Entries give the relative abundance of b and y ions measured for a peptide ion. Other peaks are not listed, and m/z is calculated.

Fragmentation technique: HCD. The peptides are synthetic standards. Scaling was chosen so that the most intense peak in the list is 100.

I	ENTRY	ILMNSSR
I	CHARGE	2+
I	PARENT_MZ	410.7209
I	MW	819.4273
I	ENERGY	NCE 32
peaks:
m/z: 175.119 | intensity: 10 | id: y1
m/z: 227.175 | intensity: 23 | id: b2
m/z: 262.151 | intensity: 2 | id: y2
m/z: 297.637 | intensity: 2 | id: y5^2
m/z: 349.183 | intensity: 6 | id: y3
m/z: 354.179 | intensity: 1 | id: y6^2
m/z: 358.216 | intensity: 1 | id: b3
m/z: 463.226 | intensity: 28 | id: y4
m/z: 594.266 | intensity: 100 | id: y5
m/z: 646.323 | intensity: 1 | id: b6
m/z: 707.350 | intensity: 34 | id: y6

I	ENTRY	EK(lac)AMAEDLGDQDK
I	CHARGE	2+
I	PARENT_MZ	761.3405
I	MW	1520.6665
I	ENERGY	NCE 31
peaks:
m/z: 147.113 | intensity: 98 | id: y1
m/z: 262.140 | intensity: 51 | id: y2
m/z: 330.166 | intensity: 92 | id: b2
m/z: 390.198 | intensity: 41 | id: y3
m/z: 401.203 | intensity: 100 | id: b3
m/z: 505.225 | intensity: 23 | id: y4
m/z: 562.247 | intensity: 56 | id: y5
m/z: 603.281 | intensity: 12 | id: b5
m/z: 675.331 | intensity: 96 | id: y6
m/z: 732.323 | intensity: 8 | id: b6
m/z: 790.358 | intensity: 57 | id: y7
m/z: 919.400 | intensity: 84 | id: y8
m/z: 990.437 | intensity: 69 | id: y9
m/z: 1121.478 | intensity: 39 | id: y10
m/z: 1192.515 | intensity: 85 | id: y11
m/z: 1375.568 | intensity: 7 | id: b12

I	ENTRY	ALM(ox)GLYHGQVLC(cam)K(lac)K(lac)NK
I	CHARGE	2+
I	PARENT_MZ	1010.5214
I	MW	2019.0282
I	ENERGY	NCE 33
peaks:
m/z: 147.113 | intensity: 27 | id: y1
m/z: 185.128 | intensity: 48 | id: b2
m/z: 261.156 | intensity: 100 | id: y2
m/z: 389.185 | intensity: 76 | id: b4
m/z: 461.272 | intensity: 98 | id: y3
m/z: 502.269 | intensity: 26 | id: b5
m/z: 661.388 | intensity: 63 | id: y4
m/z: 665.333 | intensity: 34 | id: b6
m/z: 802.392 | intensity: 35 | id: b7
m/z: 987.472 | intensity: 40 | id: b9
m/z: 1086.540 | intensity: 53 | id: b10
m/z: 1199.624 | intensity: 44 | id: b11
m/z: 1218.651 | intensity: 38 | id: y9

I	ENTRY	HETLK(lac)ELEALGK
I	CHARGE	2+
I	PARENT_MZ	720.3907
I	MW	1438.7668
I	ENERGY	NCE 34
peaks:
m/z: 147.113 | intensity: 26 | id: y1
m/z: 204.134 | intensity: 82 | id: y2
m/z: 267.109 | intensity: 100 | id: b2
m/z: 317.218 | intensity: 31 | id: y3
m/z: 368.156 | intensity: 17 | id: b3
m/z: 388.255 | intensity: 29 | id: y4
m/z: 405.703 | intensity: 13 | id: b6^2
m/z: 462.245 | intensity: 10 | id: b7^2
m/z: 481.241 | intensity: 11 | id: b4
m/z: 517.298 | intensity: 14 | id: y5
m/z: 526.767 | intensity: 5 | id: b8^2
m/z: 562.285 | intensity: 4 | id: b9^2
m/z: 630.382 | intensity: 8 | id: y6
m/z: 681.357 | intensity: 19 | id: b5
m/z: 759.425 | intensity: 14 | id: y7
m/z: 810.399 | intensity: 49 | id: b6
m/z: 923.483 | intensity: 34 | id: b7
m/z: 959.541 | intensity: 21 | id: y8
m/z: 1052.526 | intensity: 32 | id: b8
m/z: 1072.625 | intensity: 15 | id: y9
m/z: 1123.563 | intensity: 48 | id: b9
m/z: 1173.672 | intensity: 43 | id: y10
m/z: 1236.647 | intensity: 10 | id: b10
m/z: 1302.715 | intensity: 24 | id: y11

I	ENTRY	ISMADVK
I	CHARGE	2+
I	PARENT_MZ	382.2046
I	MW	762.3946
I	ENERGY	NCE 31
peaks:
m/z: 147.113 | intensity: 17 | id: y1
m/z: 201.123 | intensity: 20 | id: b2
m/z: 246.181 | intensity: 45 | id: y2
m/z: 282.147 | intensity: 1 | id: y5^2
m/z: 325.663 | intensity: 1 | id: y6^2
m/z: 332.164 | intensity: 1 | id: b3
m/z: 361.208 | intensity: 8 | id: y3
m/z: 403.201 | intensity: 1 | id: b4
m/z: 432.245 | intensity: 16 | id: y4
m/z: 518.228 | intensity: 2 | id: b5
m/z: 563.286 | intensity: 43 | id: y5
m/z: 650.318 | intensity: 100 | id: y6

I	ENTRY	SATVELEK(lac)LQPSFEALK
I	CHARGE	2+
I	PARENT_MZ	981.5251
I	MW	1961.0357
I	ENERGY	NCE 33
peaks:
m/z: 147.113 | intensity: 13 | id: y1
m/z: 159.076 | intensity: 5 | id: b2
m/z: 260.124 | intensity: 15 | id: b3
m/z: 260.197 | intensity: 11 | id: y2
m/z: 331.234 | intensity: 12 | id: y3
m/z: 359.193 | intensity: 6 | id: b4
m/z: 460.248 | intensity: 4 | id: y8^2
m/z: 460.277 | intensity: 10 | id: y4
m/z: 488.235 | intensity: 11 | id: b5
m/z: 601.319 | intensity: 4 | id: b6
m/z: 607.345 | intensity: 6 | id: y5
m/z: 694.377 | intensity: 5 | id: y6
m/z: 730.362 | intensity: 3 | id: b7
m/z: 791.430 | intensity: 100 | id: y7
m/z: 919.488 | intensity: 14 | id: y8
m/z: 1032.572 | intensity: 25 | id: y9
m/z: 1232.688 | intensity: 21 | id: y10
m/z: 1361.731 | intensity: 20 | id: y11
m/z: 1474.815 | intensity: 16 | id: y12
m/z: 1603.858 | intensity: 9 | id: y13